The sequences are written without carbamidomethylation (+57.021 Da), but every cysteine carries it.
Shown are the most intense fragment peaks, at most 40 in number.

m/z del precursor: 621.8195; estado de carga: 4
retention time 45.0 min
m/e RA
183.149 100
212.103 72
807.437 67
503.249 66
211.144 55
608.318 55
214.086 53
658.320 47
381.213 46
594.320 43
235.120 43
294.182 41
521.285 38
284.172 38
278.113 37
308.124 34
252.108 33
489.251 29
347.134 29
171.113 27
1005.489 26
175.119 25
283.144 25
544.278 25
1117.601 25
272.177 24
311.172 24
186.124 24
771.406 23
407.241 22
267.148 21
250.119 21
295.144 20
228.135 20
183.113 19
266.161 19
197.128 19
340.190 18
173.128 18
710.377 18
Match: VAVHNPYSHPLPICQINYSFK 99%
PTMs: only the fixed ones; Calculated monoisotopic mass: 2483.2420 Da; Share of listed intensity explained: 30%; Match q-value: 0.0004; Residues whose order the peaks leave open: V1-A2, V3-H4, P6-H9, P10-L11, P12-Q15, F20-K21
Interpreted peaks:
y_2: 294.182
y_3: 381.213
y_4: 544.278
y_5: 658.320
y_6: 771.406
b_2: 171.113
b_4: 407.241
b_5: 521.285
b_9: 1005.489
b_9²⁺: 503.249
b_11²⁺: 608.318

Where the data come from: Digest: trypsin. Peptides were fragmented with HCD.